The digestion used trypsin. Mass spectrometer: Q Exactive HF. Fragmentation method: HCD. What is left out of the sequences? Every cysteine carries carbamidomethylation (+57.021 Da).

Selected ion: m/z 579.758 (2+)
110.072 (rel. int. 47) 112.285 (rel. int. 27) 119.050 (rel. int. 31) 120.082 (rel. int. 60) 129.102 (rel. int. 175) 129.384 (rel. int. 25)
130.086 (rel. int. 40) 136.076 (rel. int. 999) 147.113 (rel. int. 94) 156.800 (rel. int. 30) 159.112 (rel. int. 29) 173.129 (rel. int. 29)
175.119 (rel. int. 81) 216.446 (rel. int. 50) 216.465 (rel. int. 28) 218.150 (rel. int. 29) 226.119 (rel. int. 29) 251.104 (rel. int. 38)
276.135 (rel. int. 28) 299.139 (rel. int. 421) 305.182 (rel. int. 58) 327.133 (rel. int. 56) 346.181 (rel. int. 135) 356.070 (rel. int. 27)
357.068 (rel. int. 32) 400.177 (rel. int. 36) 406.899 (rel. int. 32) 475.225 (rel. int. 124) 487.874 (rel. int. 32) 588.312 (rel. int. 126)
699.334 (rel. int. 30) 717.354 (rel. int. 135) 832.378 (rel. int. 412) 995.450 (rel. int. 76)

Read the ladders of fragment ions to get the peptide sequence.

The neutral mass of the precursor (m/z 579.758, 2+) is 1157.501 Da.

The y series is read from the C-terminus and starts from water plus a proton (19.018):
y1 175.119: +156.101 = R
y3 346.181: +171.062 = possibly G + N
y4 475.225: +129.044 = E
y5 588.312: +113.087 = L/I
y6 717.354: +129.042 = E
y7 832.378: +115.024 = D
y8 995.450: +163.072 = Y
Difference between MH+ and the last y ion: 163.06 = Y

What the steps support is YYDELE{171.062}R; they leave the rest open. Mass does not tell L from I, so L stands for either.

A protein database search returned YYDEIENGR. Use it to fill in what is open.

171.062: NG, 171.064 by calculation
Whole peptide: calculated 1157.499 Da, measured 1157.501.

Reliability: high
Fragment annotation: y1 (175.119); y3 (346.181); y4 (475.225); y5 (588.312); y6 (717.354); y7 (832.378); y8 (995.450); b2 (327.133); y6-H2O (699.334); a2 (299.139); imm. Y (136.076)